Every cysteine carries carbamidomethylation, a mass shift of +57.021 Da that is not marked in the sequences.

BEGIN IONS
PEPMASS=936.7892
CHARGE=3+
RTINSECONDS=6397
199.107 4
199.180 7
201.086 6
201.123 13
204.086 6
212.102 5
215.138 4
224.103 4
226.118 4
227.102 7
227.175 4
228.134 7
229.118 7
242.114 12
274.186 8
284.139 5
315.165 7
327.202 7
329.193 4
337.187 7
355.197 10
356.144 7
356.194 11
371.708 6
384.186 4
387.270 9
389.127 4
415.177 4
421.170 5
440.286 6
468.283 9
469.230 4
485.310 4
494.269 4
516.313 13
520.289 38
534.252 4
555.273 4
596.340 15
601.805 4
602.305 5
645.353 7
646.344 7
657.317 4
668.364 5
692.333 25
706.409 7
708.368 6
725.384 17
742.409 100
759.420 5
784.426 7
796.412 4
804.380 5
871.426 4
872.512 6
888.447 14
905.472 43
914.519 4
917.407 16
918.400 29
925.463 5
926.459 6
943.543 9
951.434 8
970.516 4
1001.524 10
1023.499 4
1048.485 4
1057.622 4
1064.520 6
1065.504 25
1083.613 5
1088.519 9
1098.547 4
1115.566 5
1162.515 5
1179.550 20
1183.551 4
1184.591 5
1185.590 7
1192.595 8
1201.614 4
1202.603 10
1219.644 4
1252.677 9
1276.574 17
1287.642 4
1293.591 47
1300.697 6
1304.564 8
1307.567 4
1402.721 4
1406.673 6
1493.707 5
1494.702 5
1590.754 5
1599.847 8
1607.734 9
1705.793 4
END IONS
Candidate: AEPGSLLQEYINSINNCYPEEIVR
Confidence in the match: 99%
Also possible: none close
Mods: only the fixed ones | Chemical formula: C122H190N32O42S | Calculated monoisotopic mass: 2807.3436 Da | Intensity explained: 58% | Bonds covered: 18 of 23 | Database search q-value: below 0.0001
Peaks accounted for: 274.186 [y2]; 387.270 [y3]; 516.313 [y4]; 645.353 [y5]; 742.409 [y6]; 371.708 [y6^2]; 905.472 [y7]; 1065.504 [y8]; 1179.550 [y9]; 1293.591 [y10]; 1406.673 [y11]; 1493.707 [y12]; 1607.734 [y13]; 804.380 [y13^2]; 201.086 [b2]; 555.273 [b6]; 668.364 [b7]; 796.412 [b8]; 925.463 [b9]; 1088.519 [b10]; 1201.614 [b11]; 725.384 [y6-NH3]; 888.447 [y7-NH3]; 1048.485 [y8-NH3]; 1162.515 [y9-NH3]; 1276.574 [y10-NH3]; 1184.591 [b11-NH3]; 199.107 [int EP-CO]; 199.180 [int LL-CO]; 201.123 [int SL]; 224.103 [int PGS-H2O]; 227.102 [int EP]; 227.175 [int LL]; 228.134 [int IN]; 242.114 [int PGS]; 315.165 [int INS]; 355.197 [int PGSL]; 356.144 [int PEE]; 389.127 [int NNC]; 421.170 [int QEY]; 468.283 [int PGSLL]; 469.230 [int PEEI]; 534.252 [int LQEY]; 596.340 [int PGSLLQ]; 1185.590 [b11-NH3+i]; 1494.702 [y12+i]

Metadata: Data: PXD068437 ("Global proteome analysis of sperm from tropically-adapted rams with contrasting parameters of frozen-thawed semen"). Sample from Ovis aries. Sample conditions: strain: hair sheep. The peptides come from proteins digested with trypsin. Spectra were acquired on Q Exactive Plus.